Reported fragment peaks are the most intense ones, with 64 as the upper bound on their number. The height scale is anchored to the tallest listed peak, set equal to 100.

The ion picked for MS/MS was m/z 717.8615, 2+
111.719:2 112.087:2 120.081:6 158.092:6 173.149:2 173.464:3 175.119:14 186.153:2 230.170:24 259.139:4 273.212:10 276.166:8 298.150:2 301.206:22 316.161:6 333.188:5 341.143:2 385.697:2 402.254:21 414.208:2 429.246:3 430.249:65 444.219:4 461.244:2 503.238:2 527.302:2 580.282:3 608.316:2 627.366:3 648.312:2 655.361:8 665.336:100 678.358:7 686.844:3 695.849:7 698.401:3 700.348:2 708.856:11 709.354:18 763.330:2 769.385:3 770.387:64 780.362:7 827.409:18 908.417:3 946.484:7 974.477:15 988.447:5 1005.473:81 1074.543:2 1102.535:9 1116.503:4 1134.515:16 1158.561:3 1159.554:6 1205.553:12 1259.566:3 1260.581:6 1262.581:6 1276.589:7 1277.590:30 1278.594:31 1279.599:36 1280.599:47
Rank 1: [+229.1629]-AEPQDGFQGTR
Confidence: 99%
Next best: n/a
Modifications: a TMT 6/10/11-plex tag on the N-terminus
Molecular formula: C58[13C]4H96N17[15N]O21
Mass error: -1.2 ppm
Share of listed intensity explained: 72%
Cleavages seen: 10 of 10
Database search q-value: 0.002
Protein match: NADH-ubiquinone oxidoreductase 49 kDa subunit-like protein (CTHT_0057080, G0SCG0)
Protein positions: 57-67
Species: Chaetomium thermophilum
Peptide ends: one end was not made by the enzyme
Assigned peaks:
- 175.119: y(1)
- 276.166: y(2)
- 333.188: y(3)
- 461.244: y(4)
- 608.316: y(5)
- 665.336: y(6)
- 780.362: y(7)
- 908.417: y(8)
- 1005.473: y(9)
- 503.238: y(9)^2+
- 1134.515: y(10)
- 301.206: b(1)
- 430.249: b(2)
- 527.302: b(3)
- 655.361: b(4)
- 770.387: b(5)
- 827.409: b(6)
- 974.477: b(7)
- 1102.535: b(8)
- 1159.554: b(9)
- 158.092: y(1)-17
- 259.139: y(2)-17
- 316.161: y(3)-17
- 444.219: y(4)-17
- 648.312: y(6)-17
- 763.330: y(7)-17
- 988.447: y(9)-17
- 1116.503: y(10)-18
- 273.212: a(1)
- 402.254: a(2)
- 627.366: a(4)
- 946.484: a(7)
- 1074.543: a(8)
- 708.856: p-18^2+
- 709.354: p-17^2+
- 341.143: internal PQD
- 112.087: Imm-R-17
- 120.081: Imm-F
- 230.170: cleaved tag

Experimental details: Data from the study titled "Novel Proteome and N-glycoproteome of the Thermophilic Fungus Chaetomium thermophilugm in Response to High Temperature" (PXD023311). Derived from Thermochaetoides thermophila. Sample details: strain: CGMCC 3.17990; material: mycelium; medium: CCM medium; time: 3 days growth; temperature: 30, 50 and 55 °C mixed in one TMT set; fraction: 4. Proteins were subjected to digestion with trypsin. Fragmentation was carried out by HCD, with Q Exactive Plus as the instrument.